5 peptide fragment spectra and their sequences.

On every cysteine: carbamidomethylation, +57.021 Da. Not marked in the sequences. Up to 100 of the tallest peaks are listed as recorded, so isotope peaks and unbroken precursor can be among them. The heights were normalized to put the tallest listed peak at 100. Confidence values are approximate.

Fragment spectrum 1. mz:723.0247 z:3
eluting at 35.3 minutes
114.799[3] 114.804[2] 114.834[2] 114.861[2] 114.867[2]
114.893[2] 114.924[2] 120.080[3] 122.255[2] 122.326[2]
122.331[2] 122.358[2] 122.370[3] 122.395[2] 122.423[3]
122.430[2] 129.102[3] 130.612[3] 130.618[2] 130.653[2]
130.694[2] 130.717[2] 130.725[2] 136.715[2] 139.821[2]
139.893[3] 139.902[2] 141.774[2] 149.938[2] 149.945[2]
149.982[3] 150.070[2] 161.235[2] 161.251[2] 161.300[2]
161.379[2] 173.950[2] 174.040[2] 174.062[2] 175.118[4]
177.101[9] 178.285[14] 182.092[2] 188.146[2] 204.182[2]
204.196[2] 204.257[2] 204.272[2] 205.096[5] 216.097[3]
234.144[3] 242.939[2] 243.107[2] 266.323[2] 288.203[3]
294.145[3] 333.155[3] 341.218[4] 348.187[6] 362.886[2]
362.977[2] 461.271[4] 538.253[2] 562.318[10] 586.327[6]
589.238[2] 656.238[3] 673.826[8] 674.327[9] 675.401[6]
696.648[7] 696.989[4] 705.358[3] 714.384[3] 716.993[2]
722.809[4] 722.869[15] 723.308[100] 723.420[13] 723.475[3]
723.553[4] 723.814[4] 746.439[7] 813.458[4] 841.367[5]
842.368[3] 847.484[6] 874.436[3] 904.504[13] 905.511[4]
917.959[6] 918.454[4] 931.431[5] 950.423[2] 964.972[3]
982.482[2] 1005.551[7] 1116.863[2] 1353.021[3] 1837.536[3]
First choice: GFQSPDKSNNSTGTAITLNSK
Conf.: 0.99
Could also be: none
Measured neutral mass: 2166.052 Da
What each peak is:
120.080  immonium F
129.102  y1-H2O+
177.101  a2+
205.096  b2+
234.144  y2+
333.155  b3+
348.187  y3+
461.271  y4+
562.318  y5+
675.401  y6+
746.439  y7+
847.484  y8+
874.436  y17++
904.504  y9+
905.511  y9+ isotope
917.959  y18++
918.454  y18++ isotope
1005.551  y10+

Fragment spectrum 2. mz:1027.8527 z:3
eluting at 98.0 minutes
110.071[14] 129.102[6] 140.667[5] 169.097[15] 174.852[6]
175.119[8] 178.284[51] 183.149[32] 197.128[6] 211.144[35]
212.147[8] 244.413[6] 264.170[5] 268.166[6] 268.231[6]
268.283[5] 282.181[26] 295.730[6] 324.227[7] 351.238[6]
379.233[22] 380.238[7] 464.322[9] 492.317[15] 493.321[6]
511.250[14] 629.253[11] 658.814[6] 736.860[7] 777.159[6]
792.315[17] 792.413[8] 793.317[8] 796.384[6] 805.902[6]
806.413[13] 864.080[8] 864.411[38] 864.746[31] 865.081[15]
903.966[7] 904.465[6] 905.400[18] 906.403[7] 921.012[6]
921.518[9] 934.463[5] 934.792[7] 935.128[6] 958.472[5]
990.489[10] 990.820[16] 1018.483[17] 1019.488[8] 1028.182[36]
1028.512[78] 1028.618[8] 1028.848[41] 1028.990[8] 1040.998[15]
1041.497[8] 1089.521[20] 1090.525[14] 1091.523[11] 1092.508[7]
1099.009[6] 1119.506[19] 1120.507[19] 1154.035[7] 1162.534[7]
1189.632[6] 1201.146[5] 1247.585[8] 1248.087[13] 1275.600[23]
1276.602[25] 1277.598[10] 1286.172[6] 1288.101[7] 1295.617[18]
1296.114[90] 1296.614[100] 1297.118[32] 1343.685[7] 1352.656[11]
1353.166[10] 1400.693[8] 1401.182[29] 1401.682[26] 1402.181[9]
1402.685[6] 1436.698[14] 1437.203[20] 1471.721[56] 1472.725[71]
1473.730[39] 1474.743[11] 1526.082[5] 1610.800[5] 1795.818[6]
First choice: LPAPLPGLQDGEVEGHPVWALIYYCMR
Conf.: 0.99
Could also be: none
Measured neutral mass: 3080.536 Da
What each peak is:
110.071  immonium H
175.119  y1+
183.149  a2+
211.144  b2+
212.147  b2+ isotope
264.170  b3-H2O+
268.166  internal-LPG
282.181  b3+
351.238  a4+
379.233  b4+
380.238  b4+ isotope
464.322  a5+
492.317  b5+
493.321  b5+ isotope
511.250  internal-PGLQD
629.253  y4+
792.315  y5+
793.317  y5+ isotope
796.384  y12-NH3++
903.966  b18++
904.465  b18++ isotope
905.400  y6+
906.403  y6+ isotope
1018.483  y7+
1019.488  y7+ isotope
1089.521  y8+
1090.525  y8+ isotope
1091.523  y8+ 2nd isotope
1275.600  y9+
1276.602  y9+ isotope
1277.598  y9+ 2nd isotope
1295.617  y22++
1400.693  y24++
1471.721  y11+
1472.725  y11+ isotope
1473.730  y11+ 2nd isotope
1474.743  y11+ 3rd isotope

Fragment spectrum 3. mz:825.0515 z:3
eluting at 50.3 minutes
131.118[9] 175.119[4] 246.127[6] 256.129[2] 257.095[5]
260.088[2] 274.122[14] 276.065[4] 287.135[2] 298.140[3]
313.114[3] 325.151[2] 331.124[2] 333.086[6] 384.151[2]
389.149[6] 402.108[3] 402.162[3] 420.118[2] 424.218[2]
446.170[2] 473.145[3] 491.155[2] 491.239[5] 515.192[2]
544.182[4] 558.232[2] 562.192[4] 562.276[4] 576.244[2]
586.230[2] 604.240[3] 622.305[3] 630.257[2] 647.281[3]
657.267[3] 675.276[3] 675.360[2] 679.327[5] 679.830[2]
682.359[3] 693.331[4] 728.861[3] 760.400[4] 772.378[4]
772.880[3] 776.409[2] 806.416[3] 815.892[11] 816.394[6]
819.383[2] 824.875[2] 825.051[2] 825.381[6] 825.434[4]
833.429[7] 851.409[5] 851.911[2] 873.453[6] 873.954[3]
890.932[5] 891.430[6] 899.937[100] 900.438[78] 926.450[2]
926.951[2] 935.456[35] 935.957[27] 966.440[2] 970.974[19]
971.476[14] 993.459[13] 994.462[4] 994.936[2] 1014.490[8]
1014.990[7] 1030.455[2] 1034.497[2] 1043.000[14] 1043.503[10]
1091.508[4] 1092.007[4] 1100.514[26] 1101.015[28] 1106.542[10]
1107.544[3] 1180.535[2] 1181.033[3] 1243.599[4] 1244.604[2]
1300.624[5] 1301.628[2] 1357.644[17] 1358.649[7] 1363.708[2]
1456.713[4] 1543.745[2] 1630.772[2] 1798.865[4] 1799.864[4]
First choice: LCDGSAAPASSVGGHLCGTLAGCVR
Conf.: 0.99
Could also be: none
Measured neutral mass: 2472.133 Da
What each peak is:
175.119  y1+
256.129  internal-PAS
260.088  internal-DGS
274.122  b2+
276.065  internal-CD
287.135  internal-GSAA
331.124  internal-DGSA
333.086  internal-CDG
389.149  b3+
420.118  internal-CDGS
446.170  b4+
491.239  y4+
515.192  b5-H2O+
562.276  y5+
576.244  a6+
586.230  b6-H2O+
604.240  b6+
622.305  y11++
647.281  a7+
657.267  b7-H2O+
675.276  b7+
675.360  y6+
679.327  y13++
679.830  y13++ isotope
728.861  y14++
772.378  y15++
772.880  y15++ isotope
776.409  y7+
815.892  y16++
816.394  y16++ isotope
825.051  precursor+++
825.381  precursor+++ isotope
833.429  y8+
851.409  y17++
851.911  y17++ isotope
890.932  y18-H2O++
891.430  y18-H2O++ isotope
899.937  y18++
900.438  y18++ isotope
926.450  y19-H2O++
926.951  y19-H2O++ isotope
935.456  y19++
935.957  y19++ isotope
970.974  y20++
971.476  y20++ isotope
993.459  y9+
994.462  y9+ isotope
1014.490  y21++
1014.990  y21++ isotope
1034.497  y22-NH3++
1043.000  y22++
1043.503  y22++ isotope
1091.508  y23-H2O++
1092.007  y23-H2O++ isotope
1100.514  y23++
1101.015  y23++ isotope
1106.542  y10+
1107.544  y10+ isotope
1180.535  y24++
1181.033  y24++ isotope
1243.599  y11+
1244.604  y11+ isotope
1300.624  y12+
1301.628  y12+ isotope
1357.644  y13+
1358.649  y13+ isotope
1456.713  y14+
1543.745  y15+
1630.772  y16+
1798.865  y18+
1799.864  y18+ isotope

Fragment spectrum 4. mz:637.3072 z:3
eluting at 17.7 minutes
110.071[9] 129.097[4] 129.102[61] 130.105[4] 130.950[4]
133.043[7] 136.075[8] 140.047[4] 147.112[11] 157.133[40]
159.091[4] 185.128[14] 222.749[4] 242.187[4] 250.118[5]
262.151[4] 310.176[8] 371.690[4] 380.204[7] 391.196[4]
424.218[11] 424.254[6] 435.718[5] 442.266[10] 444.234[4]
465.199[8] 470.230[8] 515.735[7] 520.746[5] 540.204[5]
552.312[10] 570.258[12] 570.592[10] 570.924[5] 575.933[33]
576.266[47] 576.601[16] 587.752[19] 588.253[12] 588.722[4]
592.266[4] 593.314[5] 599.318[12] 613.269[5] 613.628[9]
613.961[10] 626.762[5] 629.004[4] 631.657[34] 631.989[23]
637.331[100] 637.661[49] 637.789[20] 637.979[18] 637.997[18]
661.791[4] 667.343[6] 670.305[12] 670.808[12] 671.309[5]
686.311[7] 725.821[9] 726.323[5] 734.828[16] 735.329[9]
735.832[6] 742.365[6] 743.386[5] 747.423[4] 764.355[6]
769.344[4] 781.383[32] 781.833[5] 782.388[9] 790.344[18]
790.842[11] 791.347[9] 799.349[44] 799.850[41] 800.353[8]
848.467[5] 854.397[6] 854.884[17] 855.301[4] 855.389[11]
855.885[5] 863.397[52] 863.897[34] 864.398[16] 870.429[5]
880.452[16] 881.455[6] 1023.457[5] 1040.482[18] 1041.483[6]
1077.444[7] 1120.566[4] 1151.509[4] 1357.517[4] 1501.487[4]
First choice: ALKEEGNQCVNDKNYK
Conf.: 0.99
Could also be: none
Measured neutral mass: 1908.900 Da
What each peak is:
129.102  y1-H2O+
130.105  y1-H2O+ isotope
133.043  immonium C(cam)
136.075  immonium Y
147.112  y1+
157.133  a2+
185.128  b2+
242.187  internal-LK
310.176  y2+
371.690  b7++
391.196  y6++
424.218  y3+
424.254  b4-H2O+
435.718  b8++
442.266  b4+
515.735  b9++
520.746  y8++
552.312  y4+
575.933  y14+++
576.266  y9-NH3++
613.628  y15+++
613.961  y15+++ isotope
661.791  y11-NH3++
667.343  y5+
670.305  y11++
670.808  y11++ isotope
671.309  y11++ 2nd isotope
725.821  y12-H2O++
726.323  y12-H2O++ isotope
734.828  y12++
735.329  y12++ isotope
735.832  y12++ 2nd isotope
742.365  b7+
764.355  y6-NH3+
781.383  y6+
782.388  y6+ isotope
790.344  y13-H2O++
790.842  y13-H2O++ isotope
791.347  y13-H2O++ 2nd isotope
799.349  y13++
799.850  y13++ isotope
800.353  y13++ 2nd isotope
854.397  y14-H2O++
854.884  y14-NH3++
855.389  y14-NH3++ isotope
855.885  y14-NH3++ 2nd isotope
863.397  y14++
863.897  y14++ isotope
864.398  y14++ 2nd isotope
870.429  b8+
880.452  y7+
881.455  y7+ isotope
1023.457  y8-NH3+
1040.482  y8+
1041.483  y8+ isotope
1151.509  y9-NH3+

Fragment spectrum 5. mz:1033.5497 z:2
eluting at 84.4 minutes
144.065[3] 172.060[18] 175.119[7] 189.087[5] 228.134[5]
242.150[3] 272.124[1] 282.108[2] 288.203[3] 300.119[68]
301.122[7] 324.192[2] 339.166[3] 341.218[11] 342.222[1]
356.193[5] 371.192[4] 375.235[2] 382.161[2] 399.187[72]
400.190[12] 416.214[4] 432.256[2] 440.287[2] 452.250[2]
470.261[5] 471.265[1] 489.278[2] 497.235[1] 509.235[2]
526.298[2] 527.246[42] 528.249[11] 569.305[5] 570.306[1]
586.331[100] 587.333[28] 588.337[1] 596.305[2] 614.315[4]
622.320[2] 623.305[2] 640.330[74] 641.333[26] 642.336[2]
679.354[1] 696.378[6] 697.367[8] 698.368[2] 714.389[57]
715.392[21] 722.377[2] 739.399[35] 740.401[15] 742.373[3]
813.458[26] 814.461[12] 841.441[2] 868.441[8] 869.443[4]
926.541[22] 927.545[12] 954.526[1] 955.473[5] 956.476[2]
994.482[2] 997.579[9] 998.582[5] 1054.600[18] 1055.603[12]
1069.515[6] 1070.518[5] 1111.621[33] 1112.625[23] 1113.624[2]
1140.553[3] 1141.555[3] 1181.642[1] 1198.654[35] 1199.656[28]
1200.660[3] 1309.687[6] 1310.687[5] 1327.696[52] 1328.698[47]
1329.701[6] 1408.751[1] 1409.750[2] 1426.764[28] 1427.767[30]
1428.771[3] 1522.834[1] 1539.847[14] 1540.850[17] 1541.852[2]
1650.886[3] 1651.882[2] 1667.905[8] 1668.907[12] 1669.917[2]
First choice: VQRQVTEPTSSARHNSIR
Conf.: 0.85
Could also be: none
Measured neutral mass: 2065.085 Da
What each peak is:
175.119  y1+
228.134  b2+
288.203  y2+
375.235  y3+
471.265  y4-H2O+
489.278  y4+

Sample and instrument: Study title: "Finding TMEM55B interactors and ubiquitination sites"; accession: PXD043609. Sample organism: Homo sapiens. The study asks how the lysosomal protein TMEM55B coordinates cellular responses to oxidative stress. GFP-tagged TMEM55B (wild type or the PPXY-motif mutant P66A) was immunoprecipitated from U2OS cells treated with or without sodium arsenite, and the interactors and ubiquitination sites of TMEM55B were identified by mass spectrometry. Enzyme used for proteolysis: trypsin. MS/MS on Orbitrap Fusion Lumos, fragmentation by HCD.